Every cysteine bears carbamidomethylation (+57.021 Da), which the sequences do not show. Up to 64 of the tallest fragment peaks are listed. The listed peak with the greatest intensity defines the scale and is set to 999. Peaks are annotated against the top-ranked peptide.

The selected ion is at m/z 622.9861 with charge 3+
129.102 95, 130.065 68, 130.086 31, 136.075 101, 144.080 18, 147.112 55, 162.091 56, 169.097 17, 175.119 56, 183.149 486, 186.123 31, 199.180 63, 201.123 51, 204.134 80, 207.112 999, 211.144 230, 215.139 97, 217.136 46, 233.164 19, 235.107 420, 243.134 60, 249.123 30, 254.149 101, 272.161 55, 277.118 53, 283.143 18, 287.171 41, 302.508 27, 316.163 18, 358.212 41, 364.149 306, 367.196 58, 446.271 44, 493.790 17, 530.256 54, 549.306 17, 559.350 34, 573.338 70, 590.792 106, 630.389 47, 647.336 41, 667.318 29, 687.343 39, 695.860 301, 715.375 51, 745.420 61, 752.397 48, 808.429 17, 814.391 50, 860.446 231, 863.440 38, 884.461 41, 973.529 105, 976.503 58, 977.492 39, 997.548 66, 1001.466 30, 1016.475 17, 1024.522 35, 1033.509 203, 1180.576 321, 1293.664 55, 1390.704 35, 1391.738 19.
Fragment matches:
147.11: y1 +K
1293.66: y10
647.34: y10++
1390.70: y11 +P
695.86: y11++
752.40: y12++ +I
364.15: b3 +TDF
129.10: y1-H2O
130.09: y1-NH3
687.34: y11-NH3++
136.08: Y immonium
Putative peptide: TDFIPVEFYDVRHTK
Est. probability: 90%
Runners-up: none found
Modified residues: none; Matched intensity: 18%; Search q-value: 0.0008; Protein match: Myotubularin-related protein 13 (A0A7M7GB50); Location: 1422-1436; Species: Nasonia vitripennis; Observed mass: 1865.936 Da; Residues whose order the peaks leave open: T1-F3, V6-T14
Looks chimeric with: ASLIDDALSIAR, charge 2, m/z 622.85; its peaks: y1 175.12, b3 272.16, y4 446.27, y5 559.35, y6 630.39, y7 745.42, y8 860.45, y9 973.53

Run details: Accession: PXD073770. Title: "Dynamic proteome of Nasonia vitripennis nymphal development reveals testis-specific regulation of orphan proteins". Derived from Nasonia vitripennis. The protein sample was treated with trypsin for digestion. The spectra were recorded on Q Exactive HF.